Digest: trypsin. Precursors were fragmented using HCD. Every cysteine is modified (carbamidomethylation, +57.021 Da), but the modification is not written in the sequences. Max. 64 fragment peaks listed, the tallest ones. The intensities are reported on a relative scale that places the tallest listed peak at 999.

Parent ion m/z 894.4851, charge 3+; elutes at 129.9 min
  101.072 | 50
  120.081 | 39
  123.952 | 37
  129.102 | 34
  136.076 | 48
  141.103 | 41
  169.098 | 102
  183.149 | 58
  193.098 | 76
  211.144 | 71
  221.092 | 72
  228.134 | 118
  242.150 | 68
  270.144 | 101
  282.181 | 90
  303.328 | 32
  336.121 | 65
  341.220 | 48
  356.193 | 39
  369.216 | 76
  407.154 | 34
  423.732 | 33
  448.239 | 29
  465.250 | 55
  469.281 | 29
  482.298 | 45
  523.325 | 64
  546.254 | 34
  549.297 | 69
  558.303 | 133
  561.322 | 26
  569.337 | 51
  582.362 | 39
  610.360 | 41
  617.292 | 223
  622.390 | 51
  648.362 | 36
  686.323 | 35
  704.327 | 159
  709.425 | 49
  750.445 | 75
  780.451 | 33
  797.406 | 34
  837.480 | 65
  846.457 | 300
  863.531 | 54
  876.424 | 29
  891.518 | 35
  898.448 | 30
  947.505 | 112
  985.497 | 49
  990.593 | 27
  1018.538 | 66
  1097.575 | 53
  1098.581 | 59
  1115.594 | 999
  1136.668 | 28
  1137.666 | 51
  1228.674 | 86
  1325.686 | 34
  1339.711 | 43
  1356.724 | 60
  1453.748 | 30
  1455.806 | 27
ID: GYDPLASPALLQVQIPATPTSLETAK
Confidence: high, 99%
Modifications: none | Elemental formula: C121H197N29O39 | Calculated mass: 2680.4323 Da | Precursor mass error: +0.4 ppm | Backbone bonds with an ion: 17 of 25
Explained peaks:
mz,ion
1115.594,y(11)
846.457,y(8)
617.292,b(6)
704.327,b(7)
558.303,y(11)++
228.134,internal QV
947.505,y(9)
169.098,internal PA
270.144,internal PAT
282.181,internal PLA
1228.674,y(12)
193.098,a(2)
369.216,internal PLAS
221.092,b(2)
211.144,internal PL
549.297,y(11)-H2O++
242.150,internal LQ
1018.538,y(10)
336.121,b(3)
523.325,internal PALLQ
1356.724,y(13)
1098.581,b(11)
183.149,internal PL-CO
465.250,y(9)-H2O++
1097.575,y(11)-H2O
622.390,internal PALLQV
101.072,imm(Q)
985.497,b(10)
341.220,internal LQV
136.076,imm(Y)
1339.711,y(13)-NH3
141.103,internal PA-CO
356.193,internal QVQ
648.362,y(6)
686.323,b(7)-H2O
546.254,b(5)
129.102,y(1)-H2O
423.732,y(8)++
1453.748,b(14)
448.239,y(4)
1455.806,y(14)
561.322,y(5)